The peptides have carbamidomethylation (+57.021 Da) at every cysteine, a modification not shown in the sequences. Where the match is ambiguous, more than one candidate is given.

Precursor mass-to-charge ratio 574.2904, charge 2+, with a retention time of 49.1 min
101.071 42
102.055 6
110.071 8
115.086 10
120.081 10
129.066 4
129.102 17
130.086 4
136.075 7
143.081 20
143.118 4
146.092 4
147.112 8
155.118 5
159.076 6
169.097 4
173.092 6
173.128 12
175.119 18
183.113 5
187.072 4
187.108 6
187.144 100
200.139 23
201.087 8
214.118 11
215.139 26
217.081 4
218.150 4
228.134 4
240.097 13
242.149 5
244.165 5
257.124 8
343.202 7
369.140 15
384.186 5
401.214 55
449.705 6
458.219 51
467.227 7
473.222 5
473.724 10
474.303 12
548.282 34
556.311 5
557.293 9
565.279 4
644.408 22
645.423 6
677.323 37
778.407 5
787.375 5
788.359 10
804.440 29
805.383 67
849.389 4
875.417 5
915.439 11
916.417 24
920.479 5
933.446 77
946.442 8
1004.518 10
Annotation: a2 = 187.144; y7 = 933.446; y6 = 805.383; y3 = 401.214; y7-H2O++ = 458.219; imm. Q = 101.071; y5 = 677.323; y4 = 548.282; b2 = 215.139; y7-NH3 = 916.417; y1 = 175.119; y7-H2O = 915.439; y6-NH3 = 788.359; imm. F = 120.081; int. QQ = 257.124; y7++ = 467.227; imm. E = 102.055; y6-H2O = 787.375; y3-NH3 = 384.186; int. LQ = 242.149; precursor-H2O++ = 565.279
Putative peptide: TLQQEFPER (confidence 99%)
PTMs: none; Chemical formula: C50H78N14O17; Monoisotopic mass: 1146.5669 Da; Order taken from the database: T1-L2, P7-E8
Probable co-eluting peptide: AAAECGITVVR, 2+, precursor 573.80. Ions: b2 = 143.081; b3 = 214.118; y4 = 474.303; y6 = 644.408; y7 = 804.440; y9 = 1004.518

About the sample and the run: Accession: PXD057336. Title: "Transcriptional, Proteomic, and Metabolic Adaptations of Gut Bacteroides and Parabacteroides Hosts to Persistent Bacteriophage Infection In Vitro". Protease used: trypsin. For these measurements the instrument was Orbitrap Exploris 480 and fragmentation was done by HCD.